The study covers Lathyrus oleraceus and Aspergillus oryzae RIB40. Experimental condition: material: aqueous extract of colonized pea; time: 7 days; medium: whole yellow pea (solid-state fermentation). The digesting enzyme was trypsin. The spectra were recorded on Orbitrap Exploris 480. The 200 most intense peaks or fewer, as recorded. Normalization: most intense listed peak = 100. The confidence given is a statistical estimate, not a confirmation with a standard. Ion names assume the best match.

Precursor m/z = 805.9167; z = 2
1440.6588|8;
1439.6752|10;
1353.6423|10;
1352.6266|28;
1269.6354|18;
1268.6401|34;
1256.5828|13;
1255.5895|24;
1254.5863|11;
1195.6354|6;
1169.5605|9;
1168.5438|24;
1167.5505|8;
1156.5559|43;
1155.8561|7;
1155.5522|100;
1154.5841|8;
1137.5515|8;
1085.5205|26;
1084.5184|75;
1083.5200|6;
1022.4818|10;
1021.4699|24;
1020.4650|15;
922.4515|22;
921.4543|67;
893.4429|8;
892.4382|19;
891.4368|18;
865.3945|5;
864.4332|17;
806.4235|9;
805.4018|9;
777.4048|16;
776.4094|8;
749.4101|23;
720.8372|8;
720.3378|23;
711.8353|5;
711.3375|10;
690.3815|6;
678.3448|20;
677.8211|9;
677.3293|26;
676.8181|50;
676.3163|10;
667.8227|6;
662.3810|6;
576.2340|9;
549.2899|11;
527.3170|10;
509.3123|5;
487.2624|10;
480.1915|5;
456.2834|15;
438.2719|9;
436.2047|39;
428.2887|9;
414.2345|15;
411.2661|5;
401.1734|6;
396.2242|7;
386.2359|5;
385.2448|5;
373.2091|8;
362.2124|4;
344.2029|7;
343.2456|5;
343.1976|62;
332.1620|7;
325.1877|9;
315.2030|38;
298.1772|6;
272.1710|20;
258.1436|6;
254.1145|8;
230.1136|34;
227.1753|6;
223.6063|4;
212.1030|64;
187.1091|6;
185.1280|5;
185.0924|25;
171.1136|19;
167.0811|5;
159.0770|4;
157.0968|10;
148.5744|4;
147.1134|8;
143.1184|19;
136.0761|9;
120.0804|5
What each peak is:
y1 147.1134
y4 436.2047
y5 549.2899
y7 749.4101
y8 864.4332
y9 921.4543
y10 1084.5184
y11 1155.5522
y12 1268.6401
b2 159.0770
b3 230.1136
b4 343.1976
b5 456.2834
b6 527.3170
b7 690.3815
y11-H2O 1137.5515
b3-H2O 212.1030
b4-H2O 325.1877
b5-H2O 438.2719
b6-H2O 509.3123
a4 315.2030
a5 428.2887
internal AL 185.1280
internal LI 227.1753
internal SALI 385.2448
immonium Y 136.0761
b4 isotope 344.2029
y9 isotope 922.4515
y10 isotope 1085.5205
y11 isotope 1156.5559
y12 isotope 1269.6354
Leading candidate: ASALIAYGN(deam)SLISSDK
Confidence in the match: 99%
Not ruled out: none close
Mods: deamidation on N9 | Formula: C70H115N17O26 | Precursor mass error: -0.7 ppm | Backbone bonds with an ion: 11 of 15 | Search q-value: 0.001 | Observed mass: 1609.819 Da